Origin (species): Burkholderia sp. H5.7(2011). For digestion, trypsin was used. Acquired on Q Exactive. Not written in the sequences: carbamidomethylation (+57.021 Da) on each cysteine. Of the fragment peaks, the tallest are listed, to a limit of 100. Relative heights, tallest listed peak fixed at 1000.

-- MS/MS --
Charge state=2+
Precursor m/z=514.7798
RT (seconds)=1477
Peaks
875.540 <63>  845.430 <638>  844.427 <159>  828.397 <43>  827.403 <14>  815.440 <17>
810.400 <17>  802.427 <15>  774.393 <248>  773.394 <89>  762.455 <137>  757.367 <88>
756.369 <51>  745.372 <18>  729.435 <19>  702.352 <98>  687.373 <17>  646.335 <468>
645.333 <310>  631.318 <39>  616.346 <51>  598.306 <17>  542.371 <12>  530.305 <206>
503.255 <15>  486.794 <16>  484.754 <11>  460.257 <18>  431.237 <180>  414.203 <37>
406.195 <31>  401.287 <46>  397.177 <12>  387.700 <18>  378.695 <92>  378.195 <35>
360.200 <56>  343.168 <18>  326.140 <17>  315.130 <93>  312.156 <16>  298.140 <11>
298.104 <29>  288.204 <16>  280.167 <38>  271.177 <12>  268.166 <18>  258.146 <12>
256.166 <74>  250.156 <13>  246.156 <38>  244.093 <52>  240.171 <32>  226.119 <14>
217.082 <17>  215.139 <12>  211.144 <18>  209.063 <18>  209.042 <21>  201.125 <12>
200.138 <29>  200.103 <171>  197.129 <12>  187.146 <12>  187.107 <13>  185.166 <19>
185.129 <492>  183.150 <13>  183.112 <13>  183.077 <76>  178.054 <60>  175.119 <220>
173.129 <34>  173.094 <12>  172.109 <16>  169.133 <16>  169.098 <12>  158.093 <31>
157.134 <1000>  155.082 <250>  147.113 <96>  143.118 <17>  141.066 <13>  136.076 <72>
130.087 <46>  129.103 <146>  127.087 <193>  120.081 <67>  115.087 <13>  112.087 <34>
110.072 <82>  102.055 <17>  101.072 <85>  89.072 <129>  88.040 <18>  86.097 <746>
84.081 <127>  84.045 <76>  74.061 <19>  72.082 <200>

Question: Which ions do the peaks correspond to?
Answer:
m/z 157.134: a2
m/z 86.097: imm. L/I
m/z 185.129: b2
m/z 645.333: y6
m/z 175.119: y1
m/z 530.305: y5
m/z 72.082: imm. V
m/z 431.237: y4
m/z 200.103: int. AQ
m/z 844.427: y8
m/z 315.130: int. AQD
m/z 773.394: y7
m/z 101.072: imm. Q
m/z 84.045: imm. Q-NH3
m/z 256.166: b3
m/z 360.200: y3
m/z 244.093: int. QD
m/z 756.369: y7-NH3
m/z 246.156: y2
m/z 378.195: y7-H2O²⁺
m/z 112.087: imm. R-NH3
m/z 158.093: y1-NH3
m/z 88.040: imm. D
m/z 172.109: int. AQ-CO
m/z 827.403: y8-NH3

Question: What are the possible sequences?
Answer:
* AIAQDVANAR, 99%

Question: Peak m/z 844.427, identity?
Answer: The peak at m/z 844.427 belongs to y8, i.e. the last 8 residues (AQDVANAR), charge 1+.

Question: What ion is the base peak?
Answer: mz=157.134; ion=a2; description=the first 2 residues (AI), charge 1+, minus CO

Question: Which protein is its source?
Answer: Riboflavin biosynthesis protein (WI38_14815, A0A102KR12, Burkholderia ubonensis), residues 295 to 304 (not unique: other genes encoding it, 6).

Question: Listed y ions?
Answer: y1, y2, y3, y4, y5, y6, y7 and y8.